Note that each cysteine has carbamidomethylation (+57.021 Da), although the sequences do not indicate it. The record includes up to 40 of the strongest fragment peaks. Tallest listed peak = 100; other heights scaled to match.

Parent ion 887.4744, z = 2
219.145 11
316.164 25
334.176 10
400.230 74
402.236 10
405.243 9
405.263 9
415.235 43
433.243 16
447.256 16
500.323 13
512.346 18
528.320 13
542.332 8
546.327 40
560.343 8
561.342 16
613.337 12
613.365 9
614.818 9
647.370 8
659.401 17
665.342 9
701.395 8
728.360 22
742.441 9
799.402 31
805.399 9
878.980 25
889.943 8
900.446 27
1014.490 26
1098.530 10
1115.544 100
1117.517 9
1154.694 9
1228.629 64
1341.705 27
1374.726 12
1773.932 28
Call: VFSVIITNTADNVPQR
Assignment confidence: almost certain, 99%
Chemical formula: C78H128N22O25
Mass error: -4.4 ppm
Backbone bonds with an ion: 10 of 15
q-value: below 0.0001
Order not fixed by the main ion series: V1-S3, N12-V13, P14-R16
Peak assignments:
m/z 219.145: a2
m/z 316.164: b3-H2O
m/z 334.176: b3
m/z 400.230: y3
m/z 415.235: b4-H2O
m/z 433.243: b4
m/z 447.256: internal-FSVI
m/z 528.320: b5-H2O
m/z 546.327: b5
m/z 613.337: y5
m/z 614.818: y11++
m/z 659.401: b6
m/z 728.360: y6
m/z 742.441: b7-H2O
m/z 799.402: y7
m/z 900.446: y8
m/z 1014.490: y9
m/z 1098.530: y10-NH3
m/z 1115.544: y10
m/z 1228.629: y11
m/z 1341.705: y12
m/z 1374.726: b13

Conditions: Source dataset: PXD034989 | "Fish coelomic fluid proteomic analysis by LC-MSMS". Protein digestion was performed with trypsin. Acquisition instrument: timsTOF Pro.